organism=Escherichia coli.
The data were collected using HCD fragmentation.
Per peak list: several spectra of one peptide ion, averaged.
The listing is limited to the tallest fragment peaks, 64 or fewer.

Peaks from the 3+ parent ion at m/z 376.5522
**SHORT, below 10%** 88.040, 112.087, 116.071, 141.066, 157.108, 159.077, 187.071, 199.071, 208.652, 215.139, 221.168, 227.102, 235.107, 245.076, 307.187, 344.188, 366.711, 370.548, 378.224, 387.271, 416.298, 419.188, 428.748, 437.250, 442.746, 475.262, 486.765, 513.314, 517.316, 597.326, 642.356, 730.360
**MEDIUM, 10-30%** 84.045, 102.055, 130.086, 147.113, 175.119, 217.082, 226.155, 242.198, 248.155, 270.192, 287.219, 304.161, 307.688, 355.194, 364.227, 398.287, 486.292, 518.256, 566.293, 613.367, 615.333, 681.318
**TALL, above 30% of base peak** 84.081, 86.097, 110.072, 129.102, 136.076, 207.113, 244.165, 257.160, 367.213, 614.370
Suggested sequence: RIKN(+0.98)ELEPK
Posterior probability: 0.99
Modified residues: deamidation on N4
Bond coverage: 7 of 8
From protein: Glycerophosphodiester phosphodiesterase, periplasmic (glpQ, P09394)
Protein positions: 217-225
Taxon: Escherichia coli
Stretches of unproven order: R1-I2
Identified fragments: 244.165 y2 | 257.160 b4(2+) | 129.102 y1-H2O | 86.097 imm(L/I) | 84.081 imm(K-NH3) | 614.370 a5 | 147.113 y1 | 398.287 b3 | 102.055 imm(E) | 615.333 y5 | 270.192 b2 | 226.155 y2-H2O | 130.086 y1-NH3 | 242.198 a2 | 248.155 b4-H2O(2+) | 486.292 y4 | 355.194 y3-H2O | 84.045 imm(E-H2O) | 442.746 b7(2+) | 513.314 b4 | 642.356 b5 | 370.548 p-H2O(3+) | 378.224 b6(2+) | 597.326 y5-H2O | 112.087 imm(R-NH3) | 730.360 y6